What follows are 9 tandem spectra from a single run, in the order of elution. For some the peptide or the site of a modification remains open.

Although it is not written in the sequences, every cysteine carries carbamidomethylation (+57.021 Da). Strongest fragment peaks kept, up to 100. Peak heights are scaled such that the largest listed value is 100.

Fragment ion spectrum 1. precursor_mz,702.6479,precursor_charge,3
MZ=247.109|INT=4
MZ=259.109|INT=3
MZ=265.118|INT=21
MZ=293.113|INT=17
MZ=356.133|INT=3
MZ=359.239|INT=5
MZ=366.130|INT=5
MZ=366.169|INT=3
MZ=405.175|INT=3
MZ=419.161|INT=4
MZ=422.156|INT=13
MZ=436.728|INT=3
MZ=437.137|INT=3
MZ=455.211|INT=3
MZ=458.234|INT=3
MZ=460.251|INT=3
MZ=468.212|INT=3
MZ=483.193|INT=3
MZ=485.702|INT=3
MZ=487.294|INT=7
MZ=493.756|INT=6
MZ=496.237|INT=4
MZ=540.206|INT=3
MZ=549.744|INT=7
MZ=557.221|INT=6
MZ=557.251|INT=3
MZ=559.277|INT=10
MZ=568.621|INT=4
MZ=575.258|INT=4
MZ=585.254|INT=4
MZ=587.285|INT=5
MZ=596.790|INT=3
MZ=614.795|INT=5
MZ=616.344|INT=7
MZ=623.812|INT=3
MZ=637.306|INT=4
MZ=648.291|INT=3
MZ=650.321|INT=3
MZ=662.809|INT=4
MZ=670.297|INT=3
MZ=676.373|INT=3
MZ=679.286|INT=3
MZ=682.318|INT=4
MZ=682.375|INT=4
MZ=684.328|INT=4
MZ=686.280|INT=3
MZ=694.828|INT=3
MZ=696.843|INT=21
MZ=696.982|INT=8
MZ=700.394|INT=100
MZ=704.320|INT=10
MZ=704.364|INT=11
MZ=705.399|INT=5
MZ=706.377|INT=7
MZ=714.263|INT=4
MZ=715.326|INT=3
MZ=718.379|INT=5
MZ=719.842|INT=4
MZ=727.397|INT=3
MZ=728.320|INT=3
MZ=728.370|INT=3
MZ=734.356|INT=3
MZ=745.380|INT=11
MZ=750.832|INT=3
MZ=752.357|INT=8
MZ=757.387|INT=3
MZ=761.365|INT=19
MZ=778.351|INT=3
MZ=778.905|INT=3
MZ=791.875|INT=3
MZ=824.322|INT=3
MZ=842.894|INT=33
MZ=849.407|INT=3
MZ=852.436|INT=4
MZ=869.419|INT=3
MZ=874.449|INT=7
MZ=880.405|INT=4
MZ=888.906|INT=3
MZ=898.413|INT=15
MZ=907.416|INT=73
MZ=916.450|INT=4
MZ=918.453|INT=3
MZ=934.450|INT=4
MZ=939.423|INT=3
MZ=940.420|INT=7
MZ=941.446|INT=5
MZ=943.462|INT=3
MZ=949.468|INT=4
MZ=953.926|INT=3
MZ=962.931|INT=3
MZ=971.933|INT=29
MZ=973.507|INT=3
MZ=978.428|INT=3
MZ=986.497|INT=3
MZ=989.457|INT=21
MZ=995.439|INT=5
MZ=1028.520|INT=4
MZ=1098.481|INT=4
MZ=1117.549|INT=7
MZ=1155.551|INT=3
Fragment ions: [(359.24, "y3 +IAR"), (487.29, "y4 +Q"), (616.34, "y5 +E"), (745.38, "y6 +E"), (989.46, "y8 +DE"), (1117.55, "y9 +K"), (559.28, "y9++"), (696.84, "y11++ +FQ"), (761.37, "y12++ +E"), (842.89, "y13++ +Y"), (907.42, "y14++ +E"), (971.93, "y15++ +E"), (648.29, "y15+++"), (293.11, "b2 +YE"), (422.16, "b3 +E"), (714.26, "b5 +YE"), (614.80, "y10-NH3++"), (752.36, "y12-H2O++"), (898.41, "y14-H2O++"), (962.93, "y15-H2O++"), (265.12, "a2"), (696.98, "prec-NH3+++"), (405.18, "int(EFQ)")]
Best hit: YEEYEFQKDEEEQIAR
Match probability: 0.99
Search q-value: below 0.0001
From protein: DNA replication licensing factor MCM7 (MCM7, P43299)

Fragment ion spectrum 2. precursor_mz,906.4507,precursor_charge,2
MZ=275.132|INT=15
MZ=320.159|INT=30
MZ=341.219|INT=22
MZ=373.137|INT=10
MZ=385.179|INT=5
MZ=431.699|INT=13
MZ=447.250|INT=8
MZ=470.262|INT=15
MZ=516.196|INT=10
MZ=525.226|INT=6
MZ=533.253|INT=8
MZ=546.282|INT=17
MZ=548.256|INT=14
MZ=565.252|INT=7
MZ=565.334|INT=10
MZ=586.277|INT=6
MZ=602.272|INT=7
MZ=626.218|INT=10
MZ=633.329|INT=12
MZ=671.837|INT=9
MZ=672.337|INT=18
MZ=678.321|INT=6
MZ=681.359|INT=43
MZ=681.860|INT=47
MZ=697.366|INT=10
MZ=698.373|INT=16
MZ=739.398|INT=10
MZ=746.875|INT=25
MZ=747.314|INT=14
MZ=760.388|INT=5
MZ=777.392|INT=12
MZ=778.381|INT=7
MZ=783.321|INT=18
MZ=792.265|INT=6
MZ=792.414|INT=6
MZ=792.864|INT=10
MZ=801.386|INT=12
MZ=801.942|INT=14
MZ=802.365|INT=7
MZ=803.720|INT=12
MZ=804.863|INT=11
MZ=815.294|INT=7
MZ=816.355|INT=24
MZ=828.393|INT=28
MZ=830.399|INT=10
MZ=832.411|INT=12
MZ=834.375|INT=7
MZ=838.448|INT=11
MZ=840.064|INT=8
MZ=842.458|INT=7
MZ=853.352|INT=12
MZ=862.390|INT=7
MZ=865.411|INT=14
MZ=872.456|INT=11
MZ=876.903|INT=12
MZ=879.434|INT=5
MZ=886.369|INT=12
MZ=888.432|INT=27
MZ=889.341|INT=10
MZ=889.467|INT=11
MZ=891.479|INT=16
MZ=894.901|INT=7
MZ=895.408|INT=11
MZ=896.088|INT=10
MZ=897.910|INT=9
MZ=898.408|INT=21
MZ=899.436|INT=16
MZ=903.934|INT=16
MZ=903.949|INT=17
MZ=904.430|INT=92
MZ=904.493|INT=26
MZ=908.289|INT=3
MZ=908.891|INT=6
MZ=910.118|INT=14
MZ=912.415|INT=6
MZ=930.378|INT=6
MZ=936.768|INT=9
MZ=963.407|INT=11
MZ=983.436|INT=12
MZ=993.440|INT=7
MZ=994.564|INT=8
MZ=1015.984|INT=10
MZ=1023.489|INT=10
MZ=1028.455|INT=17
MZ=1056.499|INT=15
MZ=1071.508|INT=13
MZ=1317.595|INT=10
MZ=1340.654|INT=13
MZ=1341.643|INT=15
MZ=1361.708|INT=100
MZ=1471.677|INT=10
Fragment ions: [(341.22, "y3 +PPK"), (1361.71, "y12"), (681.36, "y12++"), (746.88, "y13++ +M"), (828.39, "y14++ +Y"), (320.16, "b3 +GVY"), (548.26, "b5 +MP"), (1471.68, "b13"), (832.41, "y7-NH3"), (1317.60, "b12-NH3"), (681.86, "y12++ isotope")]
Best hit: GVYMPLTNSLEEHPPK
Match probability: 0.85
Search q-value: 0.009

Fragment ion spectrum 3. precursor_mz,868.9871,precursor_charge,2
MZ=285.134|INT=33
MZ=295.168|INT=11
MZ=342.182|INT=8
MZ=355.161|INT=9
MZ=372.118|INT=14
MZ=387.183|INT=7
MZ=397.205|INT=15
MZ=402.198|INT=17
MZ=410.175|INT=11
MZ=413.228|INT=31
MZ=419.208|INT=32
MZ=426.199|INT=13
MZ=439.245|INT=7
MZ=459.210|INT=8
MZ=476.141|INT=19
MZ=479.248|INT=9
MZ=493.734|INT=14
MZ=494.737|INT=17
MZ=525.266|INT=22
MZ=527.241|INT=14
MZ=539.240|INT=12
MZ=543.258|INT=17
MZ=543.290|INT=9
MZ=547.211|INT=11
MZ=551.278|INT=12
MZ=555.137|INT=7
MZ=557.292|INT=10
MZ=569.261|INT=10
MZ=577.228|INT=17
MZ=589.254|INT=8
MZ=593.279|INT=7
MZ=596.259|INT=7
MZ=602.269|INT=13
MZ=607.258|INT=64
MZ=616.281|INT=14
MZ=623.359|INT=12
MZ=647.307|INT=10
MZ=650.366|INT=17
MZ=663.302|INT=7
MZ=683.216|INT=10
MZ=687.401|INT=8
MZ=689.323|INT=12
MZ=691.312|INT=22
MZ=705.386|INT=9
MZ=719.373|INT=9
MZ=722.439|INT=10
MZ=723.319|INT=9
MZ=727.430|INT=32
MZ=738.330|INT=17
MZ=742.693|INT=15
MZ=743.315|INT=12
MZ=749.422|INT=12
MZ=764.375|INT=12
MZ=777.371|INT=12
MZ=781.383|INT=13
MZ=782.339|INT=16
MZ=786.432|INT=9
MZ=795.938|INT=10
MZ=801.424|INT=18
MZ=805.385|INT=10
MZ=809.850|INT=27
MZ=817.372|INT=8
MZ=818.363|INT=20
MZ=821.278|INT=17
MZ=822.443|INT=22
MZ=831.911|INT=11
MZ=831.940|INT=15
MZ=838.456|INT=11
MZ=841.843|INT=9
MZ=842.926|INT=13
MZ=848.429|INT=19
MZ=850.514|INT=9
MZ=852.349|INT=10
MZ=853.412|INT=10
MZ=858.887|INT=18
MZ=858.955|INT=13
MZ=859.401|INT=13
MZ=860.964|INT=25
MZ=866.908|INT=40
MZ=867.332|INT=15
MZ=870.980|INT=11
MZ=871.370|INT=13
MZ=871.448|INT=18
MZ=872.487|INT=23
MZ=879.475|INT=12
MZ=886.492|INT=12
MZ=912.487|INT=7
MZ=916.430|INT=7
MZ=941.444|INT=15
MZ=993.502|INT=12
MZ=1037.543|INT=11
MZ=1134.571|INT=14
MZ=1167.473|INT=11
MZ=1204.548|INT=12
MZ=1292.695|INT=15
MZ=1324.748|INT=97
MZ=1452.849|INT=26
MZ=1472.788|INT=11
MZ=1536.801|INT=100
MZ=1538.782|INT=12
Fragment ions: [(687.40, "y6"), (886.49, "y8 +QA"), (1324.75, "y12"), (1452.85, "y13 +K"), (285.13, "b2 +HF"), (413.23, "b3 +K"), (623.36, "b5 +PI"), (722.44, "b6 +V"), (1292.70, "b11"), (795.94, "b14++ +ANL"), (557.29, "y5-NH3")]
Best hit: HFKPIVEQALEANLK
Match probability: 0.99
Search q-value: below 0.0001

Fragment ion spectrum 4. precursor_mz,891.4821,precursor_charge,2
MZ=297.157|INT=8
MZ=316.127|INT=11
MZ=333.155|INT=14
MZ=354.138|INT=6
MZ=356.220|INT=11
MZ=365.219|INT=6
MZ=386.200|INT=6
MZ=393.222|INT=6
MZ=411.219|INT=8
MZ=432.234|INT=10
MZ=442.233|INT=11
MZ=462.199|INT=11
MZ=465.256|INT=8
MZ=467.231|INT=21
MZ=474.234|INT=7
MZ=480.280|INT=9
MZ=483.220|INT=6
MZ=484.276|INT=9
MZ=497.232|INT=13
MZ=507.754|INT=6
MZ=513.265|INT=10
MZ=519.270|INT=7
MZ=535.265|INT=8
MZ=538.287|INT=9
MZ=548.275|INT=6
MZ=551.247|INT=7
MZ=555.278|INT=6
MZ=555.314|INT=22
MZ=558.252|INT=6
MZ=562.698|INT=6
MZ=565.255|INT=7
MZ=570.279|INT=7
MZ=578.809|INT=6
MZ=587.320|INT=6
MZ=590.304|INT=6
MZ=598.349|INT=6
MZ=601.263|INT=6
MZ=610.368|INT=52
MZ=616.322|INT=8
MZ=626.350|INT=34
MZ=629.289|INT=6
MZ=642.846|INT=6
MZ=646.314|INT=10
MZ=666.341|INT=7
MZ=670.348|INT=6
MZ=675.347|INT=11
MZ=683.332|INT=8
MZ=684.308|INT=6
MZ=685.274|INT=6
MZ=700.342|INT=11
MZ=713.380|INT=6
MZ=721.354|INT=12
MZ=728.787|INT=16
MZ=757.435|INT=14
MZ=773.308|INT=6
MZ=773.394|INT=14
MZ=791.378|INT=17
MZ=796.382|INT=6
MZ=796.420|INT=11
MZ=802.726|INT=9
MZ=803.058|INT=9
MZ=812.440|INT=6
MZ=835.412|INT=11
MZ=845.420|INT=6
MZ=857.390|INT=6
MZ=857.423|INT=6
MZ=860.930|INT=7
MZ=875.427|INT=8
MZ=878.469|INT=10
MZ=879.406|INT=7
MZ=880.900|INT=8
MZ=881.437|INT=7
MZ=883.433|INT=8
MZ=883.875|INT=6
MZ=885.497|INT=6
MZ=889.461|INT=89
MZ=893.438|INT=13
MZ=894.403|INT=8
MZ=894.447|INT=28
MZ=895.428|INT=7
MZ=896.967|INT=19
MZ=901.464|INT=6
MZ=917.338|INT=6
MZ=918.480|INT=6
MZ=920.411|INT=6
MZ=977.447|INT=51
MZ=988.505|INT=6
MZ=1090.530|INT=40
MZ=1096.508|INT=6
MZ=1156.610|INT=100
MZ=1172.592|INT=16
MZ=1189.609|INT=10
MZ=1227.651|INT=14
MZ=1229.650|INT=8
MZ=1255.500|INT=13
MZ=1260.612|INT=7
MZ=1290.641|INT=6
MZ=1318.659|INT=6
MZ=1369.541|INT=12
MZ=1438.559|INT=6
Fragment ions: [(610.37, "y5"), (757.44, "y6 +F"), (885.50, "y7 +Q"), (1156.61, "y10 +PSS"), (578.81, "y10++"), (1227.65, "y11 +A"), (356.22, "b3 +LLE"), (484.28, "b4 +Q"), (555.31, "b5 +A"), (626.35, "b6 +A"), (1172.59, "b11"), (538.29, "b5-NH3")]
Best hit: LLEQAAPSSQFPPLQR
Match probability: 0.65
Lower-ranked matches: LLEQAAPSSQFPPIQR, probability 0.25
Mass alone cannot separate the I and L versions.

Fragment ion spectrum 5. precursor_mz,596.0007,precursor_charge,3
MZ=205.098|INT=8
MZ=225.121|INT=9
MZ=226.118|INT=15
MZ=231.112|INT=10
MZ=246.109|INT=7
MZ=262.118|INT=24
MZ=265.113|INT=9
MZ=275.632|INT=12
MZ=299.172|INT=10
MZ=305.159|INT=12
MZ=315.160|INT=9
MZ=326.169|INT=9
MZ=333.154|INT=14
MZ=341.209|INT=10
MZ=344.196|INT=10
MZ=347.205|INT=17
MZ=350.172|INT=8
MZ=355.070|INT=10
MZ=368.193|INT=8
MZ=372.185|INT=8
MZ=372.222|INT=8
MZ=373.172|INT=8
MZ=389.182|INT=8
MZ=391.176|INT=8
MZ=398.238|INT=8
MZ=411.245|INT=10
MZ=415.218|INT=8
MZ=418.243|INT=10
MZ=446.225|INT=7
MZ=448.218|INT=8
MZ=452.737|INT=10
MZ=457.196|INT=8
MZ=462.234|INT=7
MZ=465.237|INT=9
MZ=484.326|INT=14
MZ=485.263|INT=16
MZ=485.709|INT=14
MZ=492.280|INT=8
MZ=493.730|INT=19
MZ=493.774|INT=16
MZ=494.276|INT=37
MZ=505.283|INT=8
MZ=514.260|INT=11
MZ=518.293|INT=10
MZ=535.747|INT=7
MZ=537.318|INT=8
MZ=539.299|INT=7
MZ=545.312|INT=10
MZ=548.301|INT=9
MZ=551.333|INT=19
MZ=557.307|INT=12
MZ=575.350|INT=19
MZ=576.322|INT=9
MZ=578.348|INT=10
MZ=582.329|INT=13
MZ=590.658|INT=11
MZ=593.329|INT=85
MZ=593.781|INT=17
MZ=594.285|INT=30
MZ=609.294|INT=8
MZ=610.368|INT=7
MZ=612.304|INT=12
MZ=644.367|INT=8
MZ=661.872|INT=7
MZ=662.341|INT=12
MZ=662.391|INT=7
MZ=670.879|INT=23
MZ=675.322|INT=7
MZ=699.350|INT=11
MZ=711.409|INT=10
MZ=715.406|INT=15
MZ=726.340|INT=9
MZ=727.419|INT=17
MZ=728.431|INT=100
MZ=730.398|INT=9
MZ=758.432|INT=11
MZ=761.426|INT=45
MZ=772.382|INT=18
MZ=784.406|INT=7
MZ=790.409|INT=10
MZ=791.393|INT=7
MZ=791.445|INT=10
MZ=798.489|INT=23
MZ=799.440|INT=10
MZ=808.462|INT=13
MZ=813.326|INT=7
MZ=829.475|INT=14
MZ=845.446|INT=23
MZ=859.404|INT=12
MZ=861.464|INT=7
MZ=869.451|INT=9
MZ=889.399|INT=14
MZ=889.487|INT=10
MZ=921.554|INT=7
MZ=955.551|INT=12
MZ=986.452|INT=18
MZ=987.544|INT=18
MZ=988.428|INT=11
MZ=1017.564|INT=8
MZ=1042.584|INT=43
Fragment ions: [(518.29, "y4"), (728.43, "y6 +PL"), (955.55, "y8 +NI"), (1042.58, "y9 +S"), (578.35, "y10++ +L"), (670.88, "y12++ +GQ"), (727.42, "y13++ +L"), (791.45, "y15++ +GA"), (205.10, "b2 +GF"), (262.12, "b3 +G"), (333.15, "b4 +A"), (372.19, "y3-H2O"), (373.17, "y3-NH3"), (711.41, "y6-NH3"), (661.87, "y12-H2O++"), (305.16, "a4"), (299.17, "int(LGQ)")]
Best hit: GFGALGQLSNIPLKQDK
Match probability: 0.99
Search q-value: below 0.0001

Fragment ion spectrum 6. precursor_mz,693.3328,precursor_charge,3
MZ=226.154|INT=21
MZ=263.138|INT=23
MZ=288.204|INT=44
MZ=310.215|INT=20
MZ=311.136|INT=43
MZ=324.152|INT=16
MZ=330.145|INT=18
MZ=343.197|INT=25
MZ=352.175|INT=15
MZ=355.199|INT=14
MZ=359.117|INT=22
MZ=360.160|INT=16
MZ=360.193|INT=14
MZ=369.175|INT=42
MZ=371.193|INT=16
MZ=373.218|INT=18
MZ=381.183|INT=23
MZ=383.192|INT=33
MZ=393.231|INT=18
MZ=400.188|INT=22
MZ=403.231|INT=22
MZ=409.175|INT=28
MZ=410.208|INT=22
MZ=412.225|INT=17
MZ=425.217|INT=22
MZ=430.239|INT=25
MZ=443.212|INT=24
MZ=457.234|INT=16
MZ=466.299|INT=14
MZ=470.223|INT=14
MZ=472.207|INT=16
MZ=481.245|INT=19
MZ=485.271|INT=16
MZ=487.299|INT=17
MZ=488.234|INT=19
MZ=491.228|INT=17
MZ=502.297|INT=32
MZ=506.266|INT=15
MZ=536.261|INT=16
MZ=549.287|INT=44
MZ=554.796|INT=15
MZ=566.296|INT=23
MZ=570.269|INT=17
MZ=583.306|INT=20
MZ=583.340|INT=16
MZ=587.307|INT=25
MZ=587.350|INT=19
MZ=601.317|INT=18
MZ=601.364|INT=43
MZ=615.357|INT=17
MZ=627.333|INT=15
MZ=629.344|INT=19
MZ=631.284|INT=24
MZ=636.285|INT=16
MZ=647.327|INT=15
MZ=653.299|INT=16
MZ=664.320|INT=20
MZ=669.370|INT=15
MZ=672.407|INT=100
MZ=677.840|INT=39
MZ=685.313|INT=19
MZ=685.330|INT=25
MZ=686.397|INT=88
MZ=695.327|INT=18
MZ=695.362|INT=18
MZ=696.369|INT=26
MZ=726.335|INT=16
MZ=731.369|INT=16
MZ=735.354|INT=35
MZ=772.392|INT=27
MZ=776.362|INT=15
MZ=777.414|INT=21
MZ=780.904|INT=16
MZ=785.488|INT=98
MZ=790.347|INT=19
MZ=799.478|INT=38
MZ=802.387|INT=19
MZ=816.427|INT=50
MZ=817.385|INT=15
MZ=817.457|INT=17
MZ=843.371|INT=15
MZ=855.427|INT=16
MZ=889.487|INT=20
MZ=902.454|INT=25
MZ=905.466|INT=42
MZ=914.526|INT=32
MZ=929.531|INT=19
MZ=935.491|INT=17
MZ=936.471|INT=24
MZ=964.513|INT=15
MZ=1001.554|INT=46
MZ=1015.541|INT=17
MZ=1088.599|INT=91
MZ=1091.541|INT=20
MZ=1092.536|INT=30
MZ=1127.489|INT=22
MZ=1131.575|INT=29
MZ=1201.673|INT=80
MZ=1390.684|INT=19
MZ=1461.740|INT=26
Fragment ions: [(412.23, "y3 +HQK"), (549.29, "y4 +H"), (664.32, "y5 +D"), (735.35, "y6 +A"), (905.47, "y8 +GL"), (1091.54, "y9 +W"), (1390.68, "y12 +EGL"), (1461.74, "y13 +A"), (731.37, "y13++"), (780.90, "y14++ +V"), (816.43, "y15++ +A"), (587.31, "y17+++ +GA"), (324.15, "y5-NH3++"), (772.39, "y14-NH3++"), (936.47, "y18-NH3++")]
Best hit: (+42.01)-M(+15.99)EGAAVAEGLWGLADHHQK
Match probability: 0.90
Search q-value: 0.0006
Probably co-isolated: AILSSEIAVVDLR/2 at m/z 693.40, with y2 288.20, y3 403.23, y4 502.30, y6 672.41, y7 785.49, y10 1088.60

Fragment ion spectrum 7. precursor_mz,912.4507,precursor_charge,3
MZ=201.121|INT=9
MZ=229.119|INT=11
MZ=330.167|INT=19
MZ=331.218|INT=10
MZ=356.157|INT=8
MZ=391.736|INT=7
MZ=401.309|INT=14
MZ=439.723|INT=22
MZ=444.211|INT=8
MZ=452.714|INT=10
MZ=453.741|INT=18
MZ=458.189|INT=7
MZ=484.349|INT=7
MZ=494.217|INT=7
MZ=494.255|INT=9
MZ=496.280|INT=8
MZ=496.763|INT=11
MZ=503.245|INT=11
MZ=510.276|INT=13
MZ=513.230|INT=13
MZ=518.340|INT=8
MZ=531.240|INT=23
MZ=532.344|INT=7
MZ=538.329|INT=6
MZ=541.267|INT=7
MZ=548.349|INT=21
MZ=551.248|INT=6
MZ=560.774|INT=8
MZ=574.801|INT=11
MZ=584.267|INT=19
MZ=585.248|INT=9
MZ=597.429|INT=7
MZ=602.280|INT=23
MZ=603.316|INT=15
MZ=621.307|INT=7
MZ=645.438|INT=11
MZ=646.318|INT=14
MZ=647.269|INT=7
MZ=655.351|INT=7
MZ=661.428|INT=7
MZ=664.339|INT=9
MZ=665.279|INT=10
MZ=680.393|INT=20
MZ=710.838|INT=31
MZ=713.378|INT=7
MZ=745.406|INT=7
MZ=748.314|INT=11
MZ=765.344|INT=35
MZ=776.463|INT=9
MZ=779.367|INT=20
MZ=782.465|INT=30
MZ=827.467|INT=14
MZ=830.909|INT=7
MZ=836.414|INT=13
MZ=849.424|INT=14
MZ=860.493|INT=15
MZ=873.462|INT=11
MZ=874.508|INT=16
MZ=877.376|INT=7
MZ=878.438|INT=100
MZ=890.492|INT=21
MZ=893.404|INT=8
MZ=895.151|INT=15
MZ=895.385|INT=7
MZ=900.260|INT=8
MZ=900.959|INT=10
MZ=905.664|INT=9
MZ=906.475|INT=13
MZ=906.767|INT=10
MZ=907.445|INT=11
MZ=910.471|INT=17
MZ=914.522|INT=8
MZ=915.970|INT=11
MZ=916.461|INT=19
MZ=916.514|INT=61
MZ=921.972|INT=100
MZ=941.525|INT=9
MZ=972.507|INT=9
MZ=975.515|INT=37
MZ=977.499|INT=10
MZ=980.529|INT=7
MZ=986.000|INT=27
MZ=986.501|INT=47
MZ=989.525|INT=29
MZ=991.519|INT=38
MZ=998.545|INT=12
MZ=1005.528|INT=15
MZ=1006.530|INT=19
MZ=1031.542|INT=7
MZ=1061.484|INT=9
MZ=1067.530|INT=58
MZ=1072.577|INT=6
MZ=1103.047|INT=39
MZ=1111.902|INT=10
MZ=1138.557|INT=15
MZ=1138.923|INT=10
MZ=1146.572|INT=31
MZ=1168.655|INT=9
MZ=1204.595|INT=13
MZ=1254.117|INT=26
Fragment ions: [(782.47, "y6"), (391.74, "y6++"), (998.55, "y8 +TD"), (1168.66, "y10 +GI"), (873.46, "y15++"), (921.97, "y16++ +P"), (986.00, "y17++ +Q"), (1067.53, "y18++ +Y"), (1103.05, "y19++ +A"), (1146.57, "y20++ +S"), (1254.12, "y22++ +TN"), (836.41, "y22+++"), (229.12, "b2 +DI"), (330.17, "b3 +T"), (444.21, "b4 +N"), (531.24, "b5 +S"), (602.28, "b6 +A"), (765.34, "b7 +Y"), (893.40, "b8 +Q"), (980.53, "y8-H2O"), (977.50, "y17-NH3++"), (513.23, "b5-H2O"), (584.27, "b6-H2O"), (585.25, "b6-NH3"), (748.31, "b7-NH3"), (201.12, "a2"), (503.25, "a5"), (906.77, "prec-NH3+++"), (986.50, "y17++ isotope")]
Best hit: DITNSAYQPEYDVAGITDPFLHIR
Match probability: 0.90
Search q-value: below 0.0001

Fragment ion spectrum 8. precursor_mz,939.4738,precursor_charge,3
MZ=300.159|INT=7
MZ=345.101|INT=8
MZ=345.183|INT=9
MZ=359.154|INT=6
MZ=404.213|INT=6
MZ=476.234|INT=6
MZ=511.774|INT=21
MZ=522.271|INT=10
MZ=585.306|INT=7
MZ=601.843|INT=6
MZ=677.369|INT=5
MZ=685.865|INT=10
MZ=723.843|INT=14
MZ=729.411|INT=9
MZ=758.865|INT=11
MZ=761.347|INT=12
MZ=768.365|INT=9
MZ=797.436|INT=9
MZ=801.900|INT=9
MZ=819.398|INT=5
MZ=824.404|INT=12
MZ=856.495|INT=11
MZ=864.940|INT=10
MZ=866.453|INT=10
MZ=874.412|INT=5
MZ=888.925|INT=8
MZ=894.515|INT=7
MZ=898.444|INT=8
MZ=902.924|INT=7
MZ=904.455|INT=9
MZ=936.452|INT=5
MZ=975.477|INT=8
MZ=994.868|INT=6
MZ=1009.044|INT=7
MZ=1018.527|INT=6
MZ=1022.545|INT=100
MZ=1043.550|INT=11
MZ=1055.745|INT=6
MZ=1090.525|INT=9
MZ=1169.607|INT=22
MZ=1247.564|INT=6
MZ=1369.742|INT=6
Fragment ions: [(797.44, "y6"), (1022.55, "y8 +PQ"), (511.77, "y8++"), (1169.61, "y9 +F"), (585.31, "y9++"), (1369.74, "y11 +SL"), (359.15, "b3 +KDD"), (761.35, "b7"), (975.48, "b9 +TL"), (824.40, "b15++"), (758.87, "b14-H2O++"), (888.93, "b16-H2O++")]
Best hit: KDDPASFTLNPNFSLFPQFTFNLR
Match probability: 0.90
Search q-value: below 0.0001

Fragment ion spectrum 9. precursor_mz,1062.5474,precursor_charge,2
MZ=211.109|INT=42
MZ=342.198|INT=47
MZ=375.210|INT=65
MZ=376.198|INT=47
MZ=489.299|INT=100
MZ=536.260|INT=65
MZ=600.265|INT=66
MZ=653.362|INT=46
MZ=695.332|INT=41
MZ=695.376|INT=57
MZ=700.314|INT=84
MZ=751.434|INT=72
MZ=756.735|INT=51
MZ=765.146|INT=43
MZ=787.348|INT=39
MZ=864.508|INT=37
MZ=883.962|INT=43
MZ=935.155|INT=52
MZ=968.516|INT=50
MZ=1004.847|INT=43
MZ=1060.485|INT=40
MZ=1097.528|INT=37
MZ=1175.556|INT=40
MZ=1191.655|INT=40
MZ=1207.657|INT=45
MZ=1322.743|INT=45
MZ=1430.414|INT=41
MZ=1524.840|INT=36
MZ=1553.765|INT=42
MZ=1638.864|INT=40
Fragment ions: [(489.30, "y4"), (751.43, "y6 +YV"), (864.51, "y7 +I"), (1207.66, "y10 +DDL"), (1524.84, "y13 +GFL"), (1638.86, "y14 +N"), (883.96, "y15++ +Q"), (600.27, "b5"), (211.11, "b2-H2O"), (342.20, "int(DLI)")]
Best hit: DLEQNGFLDDLIYVLQTK
Match probability: 0.90
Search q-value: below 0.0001

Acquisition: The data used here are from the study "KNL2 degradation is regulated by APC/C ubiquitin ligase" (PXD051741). The sample under study is from Arabidopsis thaliana. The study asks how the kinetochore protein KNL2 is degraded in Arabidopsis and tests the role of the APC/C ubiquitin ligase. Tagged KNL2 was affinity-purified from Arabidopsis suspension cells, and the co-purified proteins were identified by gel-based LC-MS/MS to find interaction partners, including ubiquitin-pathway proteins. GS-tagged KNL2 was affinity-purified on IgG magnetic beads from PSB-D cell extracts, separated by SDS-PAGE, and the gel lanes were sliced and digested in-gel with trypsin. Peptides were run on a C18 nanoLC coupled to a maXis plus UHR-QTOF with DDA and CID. Sample details: extract: IgG bead affinity purification, in-gel tryptic digest. For digestion, trypsin was used. Instrument = maXis.